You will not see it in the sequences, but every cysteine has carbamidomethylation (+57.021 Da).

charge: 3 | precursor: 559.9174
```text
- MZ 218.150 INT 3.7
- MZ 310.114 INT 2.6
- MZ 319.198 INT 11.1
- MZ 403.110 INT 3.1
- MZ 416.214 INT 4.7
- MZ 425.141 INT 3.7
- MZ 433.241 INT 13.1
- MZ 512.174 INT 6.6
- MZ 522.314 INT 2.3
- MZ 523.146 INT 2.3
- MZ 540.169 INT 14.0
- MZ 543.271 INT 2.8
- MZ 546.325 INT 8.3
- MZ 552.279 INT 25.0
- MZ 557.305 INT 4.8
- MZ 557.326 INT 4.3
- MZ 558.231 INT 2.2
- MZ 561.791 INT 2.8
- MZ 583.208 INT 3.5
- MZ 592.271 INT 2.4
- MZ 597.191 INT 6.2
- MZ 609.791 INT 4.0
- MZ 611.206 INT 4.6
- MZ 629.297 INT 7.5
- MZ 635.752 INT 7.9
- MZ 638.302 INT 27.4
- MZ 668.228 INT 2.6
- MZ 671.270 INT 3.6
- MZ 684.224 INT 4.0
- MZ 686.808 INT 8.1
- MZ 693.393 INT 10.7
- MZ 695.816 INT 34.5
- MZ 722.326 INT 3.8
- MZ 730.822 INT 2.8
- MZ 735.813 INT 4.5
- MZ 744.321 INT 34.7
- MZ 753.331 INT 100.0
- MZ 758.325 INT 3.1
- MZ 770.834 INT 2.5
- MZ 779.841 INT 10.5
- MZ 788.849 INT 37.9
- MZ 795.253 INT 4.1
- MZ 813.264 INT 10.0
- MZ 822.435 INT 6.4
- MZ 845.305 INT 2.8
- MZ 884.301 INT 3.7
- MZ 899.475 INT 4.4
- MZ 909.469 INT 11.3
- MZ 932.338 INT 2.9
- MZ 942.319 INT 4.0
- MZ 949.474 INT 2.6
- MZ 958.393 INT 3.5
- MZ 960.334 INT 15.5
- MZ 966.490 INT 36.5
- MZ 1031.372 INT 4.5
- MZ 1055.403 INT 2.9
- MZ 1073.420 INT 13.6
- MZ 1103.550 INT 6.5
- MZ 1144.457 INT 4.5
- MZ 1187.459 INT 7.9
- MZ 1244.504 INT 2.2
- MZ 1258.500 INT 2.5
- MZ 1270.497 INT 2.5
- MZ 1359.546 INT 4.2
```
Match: TAN(deam)DGDHGSEFLNTAK
How sure: very high
PTMs: deamidation on N3; Monoisotopic mass: 1676.7278 Da; Bond coverage: 14 of 15; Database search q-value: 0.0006; Order not fixed by the main ion series: A15-K16
Interpreted peaks: 218.15 = y2+; 310.11 = int. GDH; 319.20 = y3+; 403.11 = int. N(deam)DGD; 416.21 = y4-NH3+; 425.14 = int. DGDH; 433.24 = y4+; 543.27 = y10-H2O++; 546.33 = y5+; 552.28 = y10++; 609.79 = y11++; 629.30 = y12-H2O++; 638.30 = y12++; 671.27 = b13-H2O++; 686.81 = y13-H2O++; 693.39 = y6+; 695.82 = y13++; 744.32 = y14-H2O++; 753.33 = y14++; 779.84 = y15-H2O++; 788.85 = y15++; 822.44 = y7+; 909.47 = y8+; 966.49 = y9+; 1103.55 = y10+; 1359.55 = b13+

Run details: This one is from Arabidopsis thaliana. The study asks how the kinetochore protein KNL2 is degraded in Arabidopsis and tests the role of the APC/C ubiquitin ligase. Tagged KNL2 was affinity-purified from Arabidopsis suspension cells, and the co-purified proteins were identified by gel-based LC-MS/MS to find interaction partners, including ubiquitin-pathway proteins. Sample details: extract: IgG bead affinity purification, in-gel tryptic digest. Protease for the digest: trypsin. These spectra were measured on maXis.